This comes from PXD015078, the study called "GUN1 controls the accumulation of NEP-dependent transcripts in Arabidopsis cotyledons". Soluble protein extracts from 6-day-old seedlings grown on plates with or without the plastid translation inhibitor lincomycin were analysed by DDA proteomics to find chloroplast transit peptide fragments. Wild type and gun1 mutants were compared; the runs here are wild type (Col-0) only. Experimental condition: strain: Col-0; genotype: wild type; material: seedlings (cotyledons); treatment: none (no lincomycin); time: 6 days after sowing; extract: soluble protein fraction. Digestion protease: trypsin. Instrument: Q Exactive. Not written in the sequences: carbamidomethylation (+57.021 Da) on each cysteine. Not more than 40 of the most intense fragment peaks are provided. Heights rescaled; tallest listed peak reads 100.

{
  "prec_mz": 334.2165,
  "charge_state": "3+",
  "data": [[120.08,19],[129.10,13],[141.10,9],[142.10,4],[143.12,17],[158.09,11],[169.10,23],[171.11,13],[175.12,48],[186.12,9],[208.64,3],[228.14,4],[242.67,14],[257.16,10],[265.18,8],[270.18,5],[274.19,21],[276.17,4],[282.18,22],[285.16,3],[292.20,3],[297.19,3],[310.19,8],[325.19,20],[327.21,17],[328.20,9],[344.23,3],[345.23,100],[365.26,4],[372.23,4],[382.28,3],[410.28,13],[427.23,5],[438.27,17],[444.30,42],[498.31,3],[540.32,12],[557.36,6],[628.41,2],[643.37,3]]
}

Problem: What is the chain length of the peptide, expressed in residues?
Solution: Residue count: 9.

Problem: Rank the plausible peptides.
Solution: FKPALVAVR
Match probability: 98%

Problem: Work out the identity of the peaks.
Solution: imm(F) = 120.08, PA-CO internal = 141.10, VA-CO internal = 143.12, y(1)-NH3 = 158.09, PA internal = 169.10, VA internal = 171.11, y(1) = 175.12, y(2)-NH3 = 257.16, VAV internal = 270.18, y(2) = 274.19, b(2) = 276.17, PAL internal = 282.18, KPA internal = 297.19, y(3)-NH3 = 328.20, y(3) = 345.23, KPAL internal = 410.28, y(4) = 444.30, b(5)-NH3 = 540.32, b(5) = 557.36, y(6) = 628.41

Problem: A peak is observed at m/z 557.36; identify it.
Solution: The ion at m/z 557.36 is b(5), corresponding to the first 5 residues (FKPAL), charge 1+.

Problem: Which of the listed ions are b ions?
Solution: b2 and b5.